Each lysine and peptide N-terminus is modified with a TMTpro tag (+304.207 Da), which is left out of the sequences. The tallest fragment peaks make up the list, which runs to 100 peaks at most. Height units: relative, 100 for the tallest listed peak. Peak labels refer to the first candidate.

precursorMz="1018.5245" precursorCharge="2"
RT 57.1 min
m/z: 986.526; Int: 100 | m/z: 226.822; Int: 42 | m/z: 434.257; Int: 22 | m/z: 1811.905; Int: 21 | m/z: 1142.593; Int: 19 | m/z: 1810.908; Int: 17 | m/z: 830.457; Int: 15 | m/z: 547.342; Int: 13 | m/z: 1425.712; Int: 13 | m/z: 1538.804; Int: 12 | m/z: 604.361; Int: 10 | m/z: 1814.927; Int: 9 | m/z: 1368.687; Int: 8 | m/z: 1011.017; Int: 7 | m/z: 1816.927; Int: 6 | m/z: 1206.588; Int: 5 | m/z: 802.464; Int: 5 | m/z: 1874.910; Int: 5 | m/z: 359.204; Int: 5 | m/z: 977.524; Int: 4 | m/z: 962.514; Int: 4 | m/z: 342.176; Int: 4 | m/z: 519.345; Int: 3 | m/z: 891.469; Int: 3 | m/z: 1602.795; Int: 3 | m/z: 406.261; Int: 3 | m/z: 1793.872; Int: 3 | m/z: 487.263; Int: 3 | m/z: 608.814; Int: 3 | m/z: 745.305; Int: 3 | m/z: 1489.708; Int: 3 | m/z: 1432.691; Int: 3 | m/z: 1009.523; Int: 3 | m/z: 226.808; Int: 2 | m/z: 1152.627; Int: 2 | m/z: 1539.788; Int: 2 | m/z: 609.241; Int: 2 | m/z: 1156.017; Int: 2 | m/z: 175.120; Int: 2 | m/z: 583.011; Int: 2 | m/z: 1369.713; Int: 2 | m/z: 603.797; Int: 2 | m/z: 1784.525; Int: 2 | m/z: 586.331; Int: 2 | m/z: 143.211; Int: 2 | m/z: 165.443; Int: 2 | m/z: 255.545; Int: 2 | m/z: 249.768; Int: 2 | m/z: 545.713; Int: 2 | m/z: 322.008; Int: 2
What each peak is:
ion	m/z
y(1)	175.120
y(3)	359.204
y(4)	487.263
y(5)	586.331
y(8)	891.469
y(9)	962.514
y(11)	1206.588
y(11) 2+	603.797
y(13)	1432.691
y(14)	1489.708
y(15)	1602.795
b(1)	434.257
b(2)	547.342
b(3)	604.361
b(5)	830.457
y(3)-NH3	342.176
y(11)-CH4SO	1142.593
y(13)-CH4SO	1368.687
y(14)-CH4SO	1425.712
y(15)-CH4SO	1538.804
b(9)-CH4SO	1152.627
a(1)	406.261
a(2)	519.345
a(5)	802.464
prec-CH4SO 2+	986.526
prec-H2O 2+	1009.523
Proposed sequence: ELGPEPM[Oxidation]AAAYVQPSR, probability 0.99
Formula: C83[13C]7H143N21[15N]2O28S
Theoretical neutral mass: 2035.0369 Da
Matched intensity: 65%
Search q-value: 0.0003
Precursor neutral mass: 2035.034 Da

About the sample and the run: The digestion used trypsin. Note that the instrument was Orbitrap Fusion Lumos.